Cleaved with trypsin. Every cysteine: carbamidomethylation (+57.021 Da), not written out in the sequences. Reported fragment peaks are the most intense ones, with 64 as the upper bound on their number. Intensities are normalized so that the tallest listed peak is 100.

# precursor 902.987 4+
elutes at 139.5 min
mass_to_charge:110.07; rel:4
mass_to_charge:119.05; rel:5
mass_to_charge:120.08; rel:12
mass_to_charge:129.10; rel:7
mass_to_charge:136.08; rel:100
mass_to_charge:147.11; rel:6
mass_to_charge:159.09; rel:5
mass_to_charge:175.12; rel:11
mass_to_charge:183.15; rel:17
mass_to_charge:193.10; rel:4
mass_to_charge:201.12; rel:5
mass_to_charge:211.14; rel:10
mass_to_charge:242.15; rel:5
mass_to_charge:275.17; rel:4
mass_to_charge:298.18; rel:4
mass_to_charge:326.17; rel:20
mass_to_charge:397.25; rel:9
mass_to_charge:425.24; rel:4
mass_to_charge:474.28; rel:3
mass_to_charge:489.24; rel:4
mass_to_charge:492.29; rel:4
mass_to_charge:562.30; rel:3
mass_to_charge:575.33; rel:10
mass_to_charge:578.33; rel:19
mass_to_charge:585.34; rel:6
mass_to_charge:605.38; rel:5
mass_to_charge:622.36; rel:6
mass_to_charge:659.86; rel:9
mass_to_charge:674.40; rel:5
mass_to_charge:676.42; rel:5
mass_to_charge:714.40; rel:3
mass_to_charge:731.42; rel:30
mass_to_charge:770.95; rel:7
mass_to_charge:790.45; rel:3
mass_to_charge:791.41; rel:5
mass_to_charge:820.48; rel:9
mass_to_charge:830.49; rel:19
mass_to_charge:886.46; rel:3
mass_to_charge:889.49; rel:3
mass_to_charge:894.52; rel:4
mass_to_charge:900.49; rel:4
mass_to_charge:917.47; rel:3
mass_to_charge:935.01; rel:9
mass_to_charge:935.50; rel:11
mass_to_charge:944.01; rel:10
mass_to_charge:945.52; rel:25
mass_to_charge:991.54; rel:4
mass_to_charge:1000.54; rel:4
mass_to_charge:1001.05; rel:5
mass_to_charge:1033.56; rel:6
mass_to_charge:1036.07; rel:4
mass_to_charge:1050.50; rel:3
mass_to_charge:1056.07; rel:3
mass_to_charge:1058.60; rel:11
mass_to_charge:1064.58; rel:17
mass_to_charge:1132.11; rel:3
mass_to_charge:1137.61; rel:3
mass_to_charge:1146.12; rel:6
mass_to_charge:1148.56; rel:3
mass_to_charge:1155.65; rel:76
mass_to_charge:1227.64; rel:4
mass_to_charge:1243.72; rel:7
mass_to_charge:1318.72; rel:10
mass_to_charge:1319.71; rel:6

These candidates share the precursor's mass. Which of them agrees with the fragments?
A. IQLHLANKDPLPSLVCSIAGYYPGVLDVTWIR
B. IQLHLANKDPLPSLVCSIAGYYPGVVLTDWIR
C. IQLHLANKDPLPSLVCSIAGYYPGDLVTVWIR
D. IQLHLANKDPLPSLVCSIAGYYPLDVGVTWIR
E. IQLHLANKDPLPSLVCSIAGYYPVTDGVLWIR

Answer: D
The counts of b and y ions that match are 27 for A, 25 for B, 26 for C, 29 for D and 25 for E.

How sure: 0.99
Explained peaks:
y1+: 175.12
y3+: 474.28
y4+: 575.33
y5+: 674.40
y6+: 731.42
y7+: 830.49
y8+: 945.52
y9+: 1058.60
y10+: 1155.65
y10++: 578.33
y11+: 1318.72
y11++: 659.86
b2+: 242.15
b4+: 492.29
b5+: 605.38
b6+: 676.42
b7+: 790.45
b11+: 1243.72
b11++: 622.36
b13++: 714.40
b14++: 770.95
b15++: 820.48
b16++: 900.49
b17++: 944.01
b18++: 1000.54
b19++: 1036.07
b20++: 1064.58
b21++: 1146.12
b22++: 1227.64
b17-H2O++: 935.01
b17-NH3++: 935.50
b18-H2O++: 991.54
b20-NH3++: 1056.07
b21-NH3++: 1137.61
internal-PL-CO: 183.15
internal-SL: 201.12
internal-PL: 211.14
internal-LPS: 298.18
internal-DPL: 326.17
internal-PSLV: 397.25
internal-PLDV: 425.24
internal-YPLD: 489.24
imm H: 110.07
imm Y: 136.08
imm W: 159.09
b18++ isotope: 1001.05